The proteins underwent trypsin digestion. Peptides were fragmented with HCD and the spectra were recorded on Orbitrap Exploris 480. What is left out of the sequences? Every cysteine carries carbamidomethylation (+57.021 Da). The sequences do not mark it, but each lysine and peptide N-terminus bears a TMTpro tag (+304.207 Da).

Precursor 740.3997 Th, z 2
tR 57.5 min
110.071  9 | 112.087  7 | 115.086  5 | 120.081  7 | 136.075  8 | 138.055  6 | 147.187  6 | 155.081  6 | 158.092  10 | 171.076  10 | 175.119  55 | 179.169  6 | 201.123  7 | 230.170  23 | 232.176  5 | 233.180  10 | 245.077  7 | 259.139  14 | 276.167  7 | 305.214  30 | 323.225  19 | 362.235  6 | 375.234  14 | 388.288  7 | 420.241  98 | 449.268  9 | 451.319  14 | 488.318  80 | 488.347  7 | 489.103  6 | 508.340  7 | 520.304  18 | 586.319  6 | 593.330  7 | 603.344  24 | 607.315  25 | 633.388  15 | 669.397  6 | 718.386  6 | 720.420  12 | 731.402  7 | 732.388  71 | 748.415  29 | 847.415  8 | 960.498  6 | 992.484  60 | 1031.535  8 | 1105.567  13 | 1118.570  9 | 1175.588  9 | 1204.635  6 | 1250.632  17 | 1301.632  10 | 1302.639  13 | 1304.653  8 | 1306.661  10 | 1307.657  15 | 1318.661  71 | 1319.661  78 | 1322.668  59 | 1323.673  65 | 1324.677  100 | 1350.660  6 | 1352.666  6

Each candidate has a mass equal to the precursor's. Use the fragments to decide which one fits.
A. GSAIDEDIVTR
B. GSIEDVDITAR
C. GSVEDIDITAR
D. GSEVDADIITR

Answer: A
b and y ions matched to peaks: 18 for A, 5 for B, 5 for C and 7 for D.

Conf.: 0.99
Annotation: 488.318 y4, 732.388 y6, 992.484 b7, 175.119 y1, 305.214 tag ion, 748.415 b5, 603.344 y5, 520.304 b3, 633.388 b4, 259.139 y2-NH3, 375.234 y3, 1105.567 b8, 720.420 a5, 158.092 y1-NH3, 1118.570 y10, 449.268 b2, 1031.535 y9, 847.415 y7, 731.402 precursor-H2O++, 112.087 imm R-NH3, 276.167 y2, 362.235 b1, 1204.635 b9, 960.498 y8, 586.319 y5-NH3